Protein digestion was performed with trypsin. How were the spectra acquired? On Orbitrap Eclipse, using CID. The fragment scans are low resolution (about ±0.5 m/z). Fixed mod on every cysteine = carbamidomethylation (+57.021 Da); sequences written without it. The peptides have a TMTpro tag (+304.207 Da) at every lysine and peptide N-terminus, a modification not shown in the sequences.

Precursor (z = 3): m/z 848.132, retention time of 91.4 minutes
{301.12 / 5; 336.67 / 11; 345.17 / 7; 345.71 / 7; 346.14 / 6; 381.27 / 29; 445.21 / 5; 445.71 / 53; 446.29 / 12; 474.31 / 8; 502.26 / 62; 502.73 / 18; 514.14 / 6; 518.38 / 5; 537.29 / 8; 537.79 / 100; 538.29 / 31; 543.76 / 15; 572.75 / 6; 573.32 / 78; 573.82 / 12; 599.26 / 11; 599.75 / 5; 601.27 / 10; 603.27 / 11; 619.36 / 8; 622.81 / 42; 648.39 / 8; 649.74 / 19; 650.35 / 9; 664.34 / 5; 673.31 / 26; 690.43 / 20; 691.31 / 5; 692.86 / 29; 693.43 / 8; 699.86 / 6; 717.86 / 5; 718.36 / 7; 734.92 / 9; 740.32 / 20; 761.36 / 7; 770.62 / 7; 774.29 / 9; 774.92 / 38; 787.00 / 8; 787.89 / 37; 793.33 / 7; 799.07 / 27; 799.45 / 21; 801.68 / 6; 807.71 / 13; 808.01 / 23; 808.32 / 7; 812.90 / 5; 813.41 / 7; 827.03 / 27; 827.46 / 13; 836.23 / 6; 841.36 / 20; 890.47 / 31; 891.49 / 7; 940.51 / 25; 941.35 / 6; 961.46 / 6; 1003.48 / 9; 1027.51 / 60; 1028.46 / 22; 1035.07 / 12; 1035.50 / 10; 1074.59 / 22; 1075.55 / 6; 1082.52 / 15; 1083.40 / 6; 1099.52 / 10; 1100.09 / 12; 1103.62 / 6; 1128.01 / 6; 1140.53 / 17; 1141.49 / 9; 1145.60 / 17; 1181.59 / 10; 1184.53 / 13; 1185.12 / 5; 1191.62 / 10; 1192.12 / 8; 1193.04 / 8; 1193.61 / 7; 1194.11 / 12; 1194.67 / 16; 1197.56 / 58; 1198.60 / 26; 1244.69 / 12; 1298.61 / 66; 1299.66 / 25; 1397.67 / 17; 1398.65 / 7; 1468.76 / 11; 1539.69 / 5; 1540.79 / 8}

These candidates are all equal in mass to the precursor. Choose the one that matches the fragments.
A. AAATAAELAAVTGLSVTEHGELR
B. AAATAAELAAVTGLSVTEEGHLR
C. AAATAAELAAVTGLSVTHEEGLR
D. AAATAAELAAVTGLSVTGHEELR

Candidate C: AAATAAELAAVTGLSVTHEEGLR. Match counts for b and y ions: 31 for A, 29 for B, 33 for C and 29 for D.

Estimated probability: 99%
Annotation:
m/z 537.79: b9++
m/z 573.32: b10++
m/z 1298.61: y12+
m/z 502.26: b8++
m/z 1027.51: y9+
m/z 1197.56: y11+
m/z 445.71: b7++
m/z 622.81: b11++
m/z 890.47: b7+
m/z 692.86: b13-H2O++
m/z 827.03: y16++
m/z 1198.60: y11+ M+1
m/z 673.31: b12++
m/z 1299.66: y12+ M+1
m/z 940.51: y8+
m/z 1074.59: b9+
m/z 1028.46: y9+ M+1
m/z 841.36: y7+
m/z 740.32: y6+
m/z 690.43: b5+
m/z 649.74: y12++
m/z 1145.60: b10+
m/z 1140.53: y10+
m/z 1397.67: y13+
m/z 1184.53: b22++
m/z 1035.07: b19++
m/z 1244.69: b11+
m/z 599.26: y11++
m/z 1468.76: y14+
m/z 603.27: y5+
m/z 601.27: b4-H2O+
m/z 1099.52: b20++
m/z 1003.48: b8+
m/z 734.92: y14++
m/z 1141.49: y10+ M+1
m/z 619.36: b4+
m/z 474.31: y4+
m/z 1398.65: y13+ M+1
m/z 345.17: y3+
m/z 770.62: y15++
m/z 1075.55: b9+ M+1
m/z 1128.01: b21++
m/z 941.35: y8+ M+1
m/z 691.31: b5+ M+1
m/z 518.38: b3+
m/z 664.34: b12-H2O++
m/z 1539.69: y15+